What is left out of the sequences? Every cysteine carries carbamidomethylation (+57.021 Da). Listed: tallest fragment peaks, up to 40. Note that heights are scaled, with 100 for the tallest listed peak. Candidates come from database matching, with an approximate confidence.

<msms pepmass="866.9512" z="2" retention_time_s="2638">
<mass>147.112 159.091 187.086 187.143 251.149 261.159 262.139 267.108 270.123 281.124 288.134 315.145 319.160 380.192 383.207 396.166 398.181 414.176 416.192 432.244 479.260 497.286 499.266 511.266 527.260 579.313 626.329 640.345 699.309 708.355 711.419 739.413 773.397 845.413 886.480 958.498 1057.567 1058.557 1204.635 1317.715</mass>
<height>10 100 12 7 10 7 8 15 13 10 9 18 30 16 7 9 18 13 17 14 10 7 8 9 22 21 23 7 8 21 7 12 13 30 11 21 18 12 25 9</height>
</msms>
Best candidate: GAWTLFVLHEFIGDK (confidence 99%)
Modified residues: none
Theoretical neutral mass: 1731.8984 Da
Share of listed intensity explained: 79%
Cleavages seen: 12 of 14
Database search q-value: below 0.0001
From protein: Aminopeptidase N (Fjoh_2928, A5FFR3)
Protein positions: 369-383
Taxon: Flavobacterium johnsoniae
Peaks accounted for: y1 147.112 | y2 262.139 | y3 319.160 | y4 432.244 | y5 579.313 | y6 708.355 | y7 845.413 | y8 958.498 | y9 1057.567 | y10 1204.635 | y11 1317.715 | b3 315.145 | b4 416.192 | b4-H2O 398.181 | b5-H2O 511.266 | LH internal 251.149 | LF internal 261.159 | HE internal 267.108 | WT-H2O internal 270.123 | WT internal 288.134 | LHE internal 380.192 | HEF-H2O internal 396.166 | HEF internal 414.176 | VLHE internal 479.260 | FVLH internal 497.286 | LHEF internal 527.260 | imm(W) 159.091

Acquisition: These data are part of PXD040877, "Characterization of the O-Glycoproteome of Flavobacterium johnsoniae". Material from Flavobacterium johnsoniae UW101 was analysed. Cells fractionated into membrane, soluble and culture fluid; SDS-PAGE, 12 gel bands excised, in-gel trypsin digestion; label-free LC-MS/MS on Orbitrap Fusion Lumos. Conditions of this sample: strain: UW101; material: soluble fraction; extract: SDS-PAGE gel bands, trypsin digest. Digested with trypsin. Tandem mass spectra were obtained on Orbitrap Fusion Lumos.